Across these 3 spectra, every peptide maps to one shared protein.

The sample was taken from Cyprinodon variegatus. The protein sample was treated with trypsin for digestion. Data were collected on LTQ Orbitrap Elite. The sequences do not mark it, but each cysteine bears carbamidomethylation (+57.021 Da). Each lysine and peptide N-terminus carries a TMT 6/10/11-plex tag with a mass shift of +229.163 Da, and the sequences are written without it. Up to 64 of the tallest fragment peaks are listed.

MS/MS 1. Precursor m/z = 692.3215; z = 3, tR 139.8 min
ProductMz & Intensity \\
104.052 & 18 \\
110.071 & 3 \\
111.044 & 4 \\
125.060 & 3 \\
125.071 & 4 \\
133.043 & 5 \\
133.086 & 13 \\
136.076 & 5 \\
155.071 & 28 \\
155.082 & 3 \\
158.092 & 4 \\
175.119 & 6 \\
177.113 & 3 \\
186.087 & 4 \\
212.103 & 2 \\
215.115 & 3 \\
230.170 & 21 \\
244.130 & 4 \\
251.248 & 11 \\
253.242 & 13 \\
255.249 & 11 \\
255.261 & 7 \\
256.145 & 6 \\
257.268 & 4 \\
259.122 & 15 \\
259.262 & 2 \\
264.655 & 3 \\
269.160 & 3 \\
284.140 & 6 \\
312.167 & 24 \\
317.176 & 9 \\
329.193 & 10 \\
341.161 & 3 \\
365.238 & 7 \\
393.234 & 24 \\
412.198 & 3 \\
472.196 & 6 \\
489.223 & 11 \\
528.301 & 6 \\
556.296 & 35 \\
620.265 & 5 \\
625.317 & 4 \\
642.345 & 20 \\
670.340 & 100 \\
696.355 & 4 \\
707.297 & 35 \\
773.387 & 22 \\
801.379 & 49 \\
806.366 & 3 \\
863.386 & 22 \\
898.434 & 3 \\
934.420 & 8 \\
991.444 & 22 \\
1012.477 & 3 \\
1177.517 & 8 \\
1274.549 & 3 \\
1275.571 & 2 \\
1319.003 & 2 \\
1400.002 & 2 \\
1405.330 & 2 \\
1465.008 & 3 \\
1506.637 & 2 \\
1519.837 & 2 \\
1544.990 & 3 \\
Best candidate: YYNMPWGAGVSMCPGR
Estimated confidence: very high, 99%
Other contenders: none found
Labelled peaks: 175.119 = y1 +R; 329.193 = y3 +PG; 489.223 = y4 +C; 620.265 = y5 +M; 707.297 = y6 +S; 806.366 = y7 +V; 863.386 = y8 +G; 934.420 = y9 +A; 991.444 = y10 +G; 1177.517 = y11 +W; 393.234 = b1 +Y; 556.296 = b2 +Y; 670.340 = b3 +N; 801.379 = b4 +M; 898.434 = b5 +P; 158.092 = y1-NH3; 215.115 = y2-NH3; 312.167 = y3-NH3; 472.196 = y4-NH3; 365.238 = a1; 528.301 = a2; 642.345 = a3; 773.387 = a4; 155.082 = int(PG); 186.087 = int(GAG); 244.130 = int(GVS); 256.145 = int(PW-CO); 284.140 = int(PW); 341.161 = int(PWG); 412.198 = int(PWGA); 104.052 = M immonium; 133.043 = C(cam) immonium; 136.076 = Y immonium; 230.170 = tag ion

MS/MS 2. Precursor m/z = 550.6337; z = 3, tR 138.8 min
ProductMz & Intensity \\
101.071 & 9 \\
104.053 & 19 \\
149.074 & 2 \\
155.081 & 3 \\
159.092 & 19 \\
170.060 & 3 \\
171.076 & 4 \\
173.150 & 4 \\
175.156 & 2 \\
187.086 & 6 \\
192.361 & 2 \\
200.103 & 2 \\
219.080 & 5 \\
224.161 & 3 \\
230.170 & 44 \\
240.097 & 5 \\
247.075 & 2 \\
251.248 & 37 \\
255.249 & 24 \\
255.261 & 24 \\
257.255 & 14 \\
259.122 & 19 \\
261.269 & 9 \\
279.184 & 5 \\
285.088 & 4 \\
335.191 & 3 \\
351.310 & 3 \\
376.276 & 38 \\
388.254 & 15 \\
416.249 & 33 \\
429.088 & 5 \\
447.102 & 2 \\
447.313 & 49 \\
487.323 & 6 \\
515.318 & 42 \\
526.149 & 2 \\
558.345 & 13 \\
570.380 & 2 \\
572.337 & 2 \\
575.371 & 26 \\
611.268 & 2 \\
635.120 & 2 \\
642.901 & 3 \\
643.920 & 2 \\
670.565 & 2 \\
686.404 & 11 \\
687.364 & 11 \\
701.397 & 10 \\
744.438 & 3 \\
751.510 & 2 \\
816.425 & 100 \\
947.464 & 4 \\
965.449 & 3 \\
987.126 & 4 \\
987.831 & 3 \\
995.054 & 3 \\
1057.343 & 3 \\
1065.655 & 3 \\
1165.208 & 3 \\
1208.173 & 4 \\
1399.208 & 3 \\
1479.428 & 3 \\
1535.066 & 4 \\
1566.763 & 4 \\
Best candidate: WVWDMQQAK
Estimated confidence: very high, 99%
Other contenders: none found
Labelled peaks: 376.276 = y1 +K; 447.313 = y2 +A; 224.161 = y2++; 575.371 = y3 +Q; 416.249 = b1 +W; 515.318 = b2 +V; 701.397 = b3 +W; 816.425 = b4 +D; 947.464 = b5 +M; 558.345 = y3-NH3; 686.404 = y4-NH3; 388.254 = a1; 487.323 = a2; 200.103 = int(QA); 219.080 = int(DM-CO); 247.075 = int(DM); 101.071 = Q immonium; 104.053 = M immonium; 159.092 = W immonium; 230.170 = tag ion

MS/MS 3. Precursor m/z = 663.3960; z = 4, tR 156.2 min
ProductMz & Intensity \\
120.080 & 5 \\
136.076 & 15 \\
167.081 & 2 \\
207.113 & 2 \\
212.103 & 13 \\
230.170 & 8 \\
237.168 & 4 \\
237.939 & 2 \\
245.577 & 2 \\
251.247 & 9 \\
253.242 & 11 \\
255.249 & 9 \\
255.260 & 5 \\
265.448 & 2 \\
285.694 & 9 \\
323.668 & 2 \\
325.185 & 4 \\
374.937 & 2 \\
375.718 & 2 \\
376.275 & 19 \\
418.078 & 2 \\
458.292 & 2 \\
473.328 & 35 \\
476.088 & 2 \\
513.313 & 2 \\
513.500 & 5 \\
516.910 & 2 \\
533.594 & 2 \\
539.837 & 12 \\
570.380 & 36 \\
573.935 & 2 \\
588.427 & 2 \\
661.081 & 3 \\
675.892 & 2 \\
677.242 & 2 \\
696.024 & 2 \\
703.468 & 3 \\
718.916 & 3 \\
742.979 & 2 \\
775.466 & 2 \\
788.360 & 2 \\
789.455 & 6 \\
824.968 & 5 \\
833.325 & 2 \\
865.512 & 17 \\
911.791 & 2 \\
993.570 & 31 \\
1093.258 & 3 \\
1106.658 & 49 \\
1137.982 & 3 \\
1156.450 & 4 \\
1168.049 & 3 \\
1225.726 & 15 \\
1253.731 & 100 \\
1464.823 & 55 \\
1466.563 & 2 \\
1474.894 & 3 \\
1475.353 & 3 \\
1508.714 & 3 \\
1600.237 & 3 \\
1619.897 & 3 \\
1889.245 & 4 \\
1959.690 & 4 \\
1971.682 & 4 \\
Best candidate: KYDQLFPNLAYGVLPPK
Estimated confidence: very high, 99%
Other contenders: none found
Labelled peaks: 376.275 = y1 +K; 473.328 = y2 +P; 237.168 = y2++; 570.380 = y3 +P; 285.694 = y3++; 865.512 = b3 +KYD; 993.570 = b4 +Q; 1106.658 = b5 +L; 1253.731 = b6 +F; 675.892 = b7++ +P; 1464.823 = b8 +N; 789.455 = b9++ +L; 824.968 = b10++ +A; 1225.726 = a6; 212.103 = int(PN); 325.185 = int(PNL); 120.080 = F immonium; 136.076 = Y immonium; 230.170 = tag ion

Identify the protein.
Cytochrome P450 family 8 subfamily B member 1, tandem duplicate 2 (A0A3Q2ECB1).

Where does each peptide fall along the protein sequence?
KYDQLFPNLAYGVLPPK (226-242), WVWDMQQAK (272-280), YYNMPWGAGVSMCPGR (449-464).

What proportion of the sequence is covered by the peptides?
42 of 520 residues covered (8%).